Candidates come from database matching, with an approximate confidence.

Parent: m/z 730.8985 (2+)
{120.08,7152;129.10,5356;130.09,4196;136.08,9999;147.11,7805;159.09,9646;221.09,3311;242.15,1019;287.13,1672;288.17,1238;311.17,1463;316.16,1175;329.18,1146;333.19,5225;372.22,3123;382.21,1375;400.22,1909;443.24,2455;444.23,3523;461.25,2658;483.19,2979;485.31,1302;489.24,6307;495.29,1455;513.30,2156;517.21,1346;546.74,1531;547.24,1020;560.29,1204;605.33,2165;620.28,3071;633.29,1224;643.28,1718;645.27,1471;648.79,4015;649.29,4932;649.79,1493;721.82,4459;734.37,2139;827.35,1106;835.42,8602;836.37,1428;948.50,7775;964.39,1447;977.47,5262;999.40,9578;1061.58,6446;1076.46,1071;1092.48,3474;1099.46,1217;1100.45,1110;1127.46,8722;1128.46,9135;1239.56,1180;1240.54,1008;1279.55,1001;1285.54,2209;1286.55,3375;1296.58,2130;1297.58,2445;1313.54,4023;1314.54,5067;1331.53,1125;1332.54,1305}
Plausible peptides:
- ASAGLLITEGSQVSK (prob. 90%)
Modified residues: none | Chemical formula: C62H109N17O23 | Monoisotopic mass: 1459.7882 Da | Species: Cellulophaga lytica
Assigned peaks:
{120.08,7152 ?;129.10,5356 y1-H2O+;130.09,4196 y1-NH3+;136.08,9999 ?;147.11,7805 y1+;159.09,9646 ?;221.09,3311 ?;242.15,1019 internal AGL;287.13,1672 b4+;288.17,1238 ?;311.17,1463 ?;316.16,1175 ?;329.18,1146 ?;333.19,5225 ?;372.22,3123 a5+;382.21,1375 b5-H2O+;400.22,1909 b5+;443.24,2455 ?;444.23,3523 ?;461.25,2658 ?;483.19,2979 ?;485.31,1302 a6+;489.24,6307 ?;495.29,1455 b6-H2O+;513.30,2156 b6+;517.21,1346 ?;546.74,1531 ?;547.24,1020 ?;560.29,1204 ?;605.33,2165 y6+;620.28,3071 ?;633.29,1224 ?;643.28,1718 ?;645.27,1471 ?;648.79,4015 ?;649.29,4932 ?;649.79,1493 ?;721.82,4459 ?;734.37,2139 y7+;827.35,1106 ?;835.42,8602 y8+;836.37,1428 ?;948.50,7775 y9+;964.39,1447 ?;977.47,5262 ?;999.40,9578 ?;1061.58,6446 y10+;1076.46,1071 ?;1092.48,3474 ?;1099.46,1217 ?;1100.45,1110 ?;1127.46,8722 ?;1128.46,9135 ?;1239.56,1180 ?;1240.54,1008 ?;1279.55,1001 ?;1285.54,2209 ?;1286.55,3375 ?;1296.58,2130 ?;1297.58,2445 ?;1313.54,4023 ?;1314.54,5067 ?;1331.53,1125 ?;1332.54,1305 ?}
Apparently also in the isolation window: YGFDGMRGDQWK [z=2] - b2+ 221.09, y2+ 333.19, y3+ 461.25, b4+ 483.19, b7+ 827.35, y8+ 977.47, b9+ 999.40, y9+ 1092.48, b10+ 1127.46, y10+ 1239.56, y11+ 1296.58, b11+ 1313.54

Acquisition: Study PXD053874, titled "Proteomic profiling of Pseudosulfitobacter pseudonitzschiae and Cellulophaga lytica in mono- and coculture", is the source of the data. Species in the dataset: Cellulophaga lytica and Pseudosulfitobacter pseudonitzschiae. Recorded for this sample: material: cells from agar colonies; medium: RMAR agar (1.2% agar). Enzyme: trypsin. These are HCD spectra acquired on Orbitrap Exploris 480.